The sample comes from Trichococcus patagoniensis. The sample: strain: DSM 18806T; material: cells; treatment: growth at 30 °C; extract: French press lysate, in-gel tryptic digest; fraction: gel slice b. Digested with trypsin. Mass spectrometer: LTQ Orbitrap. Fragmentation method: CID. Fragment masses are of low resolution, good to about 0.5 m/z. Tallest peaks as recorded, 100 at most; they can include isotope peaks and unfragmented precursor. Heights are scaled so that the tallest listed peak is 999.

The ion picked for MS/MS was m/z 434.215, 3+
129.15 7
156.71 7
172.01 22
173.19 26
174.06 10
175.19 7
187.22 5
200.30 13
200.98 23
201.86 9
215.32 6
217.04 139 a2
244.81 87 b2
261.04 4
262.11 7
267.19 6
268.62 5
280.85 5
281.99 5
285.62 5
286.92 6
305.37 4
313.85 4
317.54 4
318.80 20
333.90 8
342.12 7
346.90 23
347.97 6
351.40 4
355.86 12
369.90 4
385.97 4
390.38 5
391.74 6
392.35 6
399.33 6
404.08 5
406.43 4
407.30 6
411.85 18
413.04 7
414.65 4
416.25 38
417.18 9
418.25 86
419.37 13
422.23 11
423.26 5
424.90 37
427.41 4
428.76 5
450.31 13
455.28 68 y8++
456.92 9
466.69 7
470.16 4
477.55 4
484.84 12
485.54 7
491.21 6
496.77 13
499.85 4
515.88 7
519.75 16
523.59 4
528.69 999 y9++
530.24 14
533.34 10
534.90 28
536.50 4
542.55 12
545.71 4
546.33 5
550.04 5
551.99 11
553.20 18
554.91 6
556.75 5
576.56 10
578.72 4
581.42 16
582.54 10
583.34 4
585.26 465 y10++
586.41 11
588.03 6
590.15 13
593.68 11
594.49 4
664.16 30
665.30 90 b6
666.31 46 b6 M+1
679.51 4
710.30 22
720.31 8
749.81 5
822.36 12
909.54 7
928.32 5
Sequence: MLFSGEDVM[Oxidation]KK
Confidence: 99%
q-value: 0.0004
Taxon: Trichococcus patagoniensis
Residues whose order the peaks leave open: S4-E6, D7-K11